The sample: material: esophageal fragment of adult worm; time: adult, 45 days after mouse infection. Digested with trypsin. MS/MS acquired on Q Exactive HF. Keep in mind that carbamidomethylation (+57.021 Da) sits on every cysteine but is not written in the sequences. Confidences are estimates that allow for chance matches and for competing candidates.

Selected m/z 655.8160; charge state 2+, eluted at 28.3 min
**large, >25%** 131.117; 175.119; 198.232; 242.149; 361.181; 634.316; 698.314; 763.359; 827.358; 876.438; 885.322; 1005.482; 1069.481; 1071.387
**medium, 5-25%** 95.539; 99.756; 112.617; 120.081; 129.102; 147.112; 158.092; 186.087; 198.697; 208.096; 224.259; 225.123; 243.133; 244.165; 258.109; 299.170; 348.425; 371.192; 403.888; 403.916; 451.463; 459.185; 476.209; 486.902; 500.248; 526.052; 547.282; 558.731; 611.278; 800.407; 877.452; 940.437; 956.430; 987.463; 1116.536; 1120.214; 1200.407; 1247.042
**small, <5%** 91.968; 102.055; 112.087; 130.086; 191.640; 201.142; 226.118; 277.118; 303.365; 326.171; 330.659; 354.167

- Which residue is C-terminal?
  Arginine, R.

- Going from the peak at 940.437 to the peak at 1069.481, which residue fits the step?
  The gap is 129.044, which matches glutamate (E), residue mass 129.043.

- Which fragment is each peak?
  175.119 [y1], 611.278 [y5], 698.314 [y6], 827.358 [y7], 940.437 [y8], 1069.481 [y9], 242.149 [b2], 371.192 [b3], 158.092 [y1-17], 547.282 [y5-64], 634.316 [y6-64], 763.359 [y7-64], 876.438 [y8-64], 1005.482 [y9-64], 225.123 [b2-17], 354.167 [b3-17], 102.055 [imm(E)], 112.087 [imm(R-17)]

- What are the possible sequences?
  LQELESSTM[Oxidation]TR
Reliability: confident